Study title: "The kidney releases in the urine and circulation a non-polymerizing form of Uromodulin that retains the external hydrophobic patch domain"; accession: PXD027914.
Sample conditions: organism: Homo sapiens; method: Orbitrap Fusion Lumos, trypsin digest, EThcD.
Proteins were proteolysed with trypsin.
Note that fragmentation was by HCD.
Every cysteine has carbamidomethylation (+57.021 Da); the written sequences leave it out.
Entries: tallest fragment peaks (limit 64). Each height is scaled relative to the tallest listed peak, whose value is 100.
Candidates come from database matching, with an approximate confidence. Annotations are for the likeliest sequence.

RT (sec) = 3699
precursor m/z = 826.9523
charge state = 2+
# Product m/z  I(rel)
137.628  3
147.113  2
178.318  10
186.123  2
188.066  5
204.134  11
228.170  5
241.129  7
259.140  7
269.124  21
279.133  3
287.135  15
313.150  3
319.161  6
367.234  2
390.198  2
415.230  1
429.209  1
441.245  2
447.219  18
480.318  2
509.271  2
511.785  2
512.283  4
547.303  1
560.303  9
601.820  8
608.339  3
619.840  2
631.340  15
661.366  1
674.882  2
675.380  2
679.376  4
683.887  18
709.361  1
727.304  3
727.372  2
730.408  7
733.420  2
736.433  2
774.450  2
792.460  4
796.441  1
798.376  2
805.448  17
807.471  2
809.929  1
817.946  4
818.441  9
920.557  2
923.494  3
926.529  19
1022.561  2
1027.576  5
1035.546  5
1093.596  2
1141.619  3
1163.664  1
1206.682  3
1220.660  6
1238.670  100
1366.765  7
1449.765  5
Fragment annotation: 147.113 is y1, 204.134 is y2, 319.161 is y3, 390.198 is y4, 447.219 is y5, 560.303 is y6, 631.340 is y7, 730.408 is y8, 926.529 is y10, 1027.576 is y11, 1141.619 is y12, 1238.670 is y13, 619.840 is y13²⁺, 1366.765 is y14, 683.887 is y14²⁺, 733.420 is y15²⁺, 188.066 is b2, 287.135 is b3, 415.230 is b4, 512.283 is b5, 727.372 is b7, 923.494 is b9, 1022.561 is b10, 511.785 is b10²⁺, 1093.596 is b11, 547.303 is b11²⁺, 1206.682 is b12, 1449.765 is b15, 186.123 is y2-H2O, 429.209 is y5-H2O, 1220.660 is y13-H2O, 674.882 is y14-H2O²⁺, 675.380 is y14-NH3²⁺, 269.124 is b3-H2O, 709.361 is b7-H2O, 259.140 is a3, 817.946 is p-H2O²⁺, 818.441 is p-NH3²⁺, 228.170 is internal VK, 313.150 is internal PNT, 367.234 is internal PVVA, 441.245 is internal KPNT, 480.318 is internal PVVAI, 509.271 is internal PNTPV, 608.339 is internal PNTPVV
Putative IDs:
1. [Carbamyl]-GSVKPNTPVVAIGADGK: medium
Neutral mass: 1651.890 Da